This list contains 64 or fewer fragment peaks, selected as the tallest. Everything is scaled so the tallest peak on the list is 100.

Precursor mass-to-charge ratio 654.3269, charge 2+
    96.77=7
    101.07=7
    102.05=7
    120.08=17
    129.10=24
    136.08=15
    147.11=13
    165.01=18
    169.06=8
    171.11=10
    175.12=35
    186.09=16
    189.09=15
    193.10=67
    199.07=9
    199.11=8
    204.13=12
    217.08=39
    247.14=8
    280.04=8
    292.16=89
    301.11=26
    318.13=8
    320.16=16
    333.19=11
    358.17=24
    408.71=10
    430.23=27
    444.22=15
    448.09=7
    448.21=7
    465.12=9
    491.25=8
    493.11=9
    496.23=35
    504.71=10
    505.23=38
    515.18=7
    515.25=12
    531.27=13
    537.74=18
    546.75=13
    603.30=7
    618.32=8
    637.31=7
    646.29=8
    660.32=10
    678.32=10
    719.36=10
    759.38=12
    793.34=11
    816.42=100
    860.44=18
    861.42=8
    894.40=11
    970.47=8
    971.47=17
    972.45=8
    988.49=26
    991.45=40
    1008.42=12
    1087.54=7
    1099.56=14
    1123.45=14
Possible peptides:
- (+57.02)-YVQTVETPEGK - 0.75
Ion assignments:
- a2, 292.16
- a1, 193.10
- y4, 430.23
- y9, 988.49
- y1-H2O, 129.10
- y8, 860.44
- y9-NH3, 971.47
- b2, 320.16
- immonium Y, 136.08
- y5, 531.27
- y1, 147.11
- y2, 204.13
- y7, 759.38
- y6, 660.32
- y9-H2O, 970.47
- y10, 1087.54
- b3, 448.21
- immonium Q, 101.07
- immonium E, 102.05

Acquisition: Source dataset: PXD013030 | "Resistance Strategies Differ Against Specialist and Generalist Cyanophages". Enzyme: trypsin. Acquisition details: instrument Q Exactive, fragmentation HCD.